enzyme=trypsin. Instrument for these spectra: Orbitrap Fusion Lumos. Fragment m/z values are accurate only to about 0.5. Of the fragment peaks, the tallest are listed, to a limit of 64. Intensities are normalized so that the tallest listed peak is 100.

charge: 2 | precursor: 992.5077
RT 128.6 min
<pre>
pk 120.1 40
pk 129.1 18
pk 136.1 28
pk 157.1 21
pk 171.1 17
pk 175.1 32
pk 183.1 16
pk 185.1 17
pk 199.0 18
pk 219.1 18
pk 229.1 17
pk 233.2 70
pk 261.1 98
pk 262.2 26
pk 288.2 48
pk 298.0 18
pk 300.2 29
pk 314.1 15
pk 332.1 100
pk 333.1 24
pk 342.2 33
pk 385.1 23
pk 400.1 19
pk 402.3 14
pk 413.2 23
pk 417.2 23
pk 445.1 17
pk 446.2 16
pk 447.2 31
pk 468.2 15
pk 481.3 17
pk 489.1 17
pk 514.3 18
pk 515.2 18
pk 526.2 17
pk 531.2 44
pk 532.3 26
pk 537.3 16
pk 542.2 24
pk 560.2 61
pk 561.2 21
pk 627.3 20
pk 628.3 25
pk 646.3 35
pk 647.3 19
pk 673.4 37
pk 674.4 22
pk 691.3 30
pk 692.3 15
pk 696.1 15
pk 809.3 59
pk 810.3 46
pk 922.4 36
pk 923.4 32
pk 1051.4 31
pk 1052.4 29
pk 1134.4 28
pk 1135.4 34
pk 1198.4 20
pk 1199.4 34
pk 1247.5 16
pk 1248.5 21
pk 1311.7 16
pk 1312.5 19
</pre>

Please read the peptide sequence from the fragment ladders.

Given a precursor m/z of 992.5077 and a charge of 2+, the neutral mass equals 1983.001 Da.

y ladder (C-terminus first), start = water + proton (19.018):
y1 175.1: +156.1 = R
y2 288.2: +113.1 = L/I
y3 417.2: +129.0 = E
y4 531.2: +114.0 = N
y5 646.3: +115.1 = D
y6 809.3: +163.0 = Y
y7 922.4: +113.1 = L/I
y8 1051.4: +129.0 = E
y9 1198.4: +147.0 = possibly F, or M(+15.99)
y10 1311.7: +113.3 = L/I
Last y ion to MH+: 672.3 = a stretch that the mass alone does not identify

b ions in order from the N-terminus, measured from a proton (1.007):
b2 261.1: +260.1 = a gap consistent with E + M, or F + L/I, or L/I + M(+15.99), or P + Y
b3 332.1: +71.0 = A
b4 445.1: +113.0 = L/I
b5 560.2: +115.1 = D
b6 673.4: +113.2 = L/I

Sequence with mass gaps: [260.1]ALDLL[147.0]ELYDNELR. Mass does not tell L from I, so L stands for either.

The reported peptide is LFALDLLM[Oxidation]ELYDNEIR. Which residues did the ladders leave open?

260.1 = LF (calculated 260.152)
147.0 = M[Oxidation] (calculated 147.035)
Its calculated mass is 1983.002 Da, and the precursor gives 1983.001.

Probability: 99%
Marked peaks: 120.1 [Imm-F] | 136.1 [Imm-Y] | 157.1 [y1-H2O] | 175.1 [y1] | 233.2 [a2] | 261.1 [b2] | 288.2 [y2] | 314.1 [b3-H2O] | 332.1 [b3] | 417.2 [y3] | 445.1 [b4] | 514.3 [y4-NH3] | 526.2 [y8++] | 531.2 [y4] | 542.2 [b5-H2O] | 560.2 [b5] | 561.2 [b5 isotope] | 628.3 [y5-H2O] | 646.3 [y5] | 647.3 [y5 isotope] | 673.4 [b6] | 809.3 [y6] | 922.4 [y7] | 1051.4 [y8] | 1198.4 [y9] | 1311.7 [y10]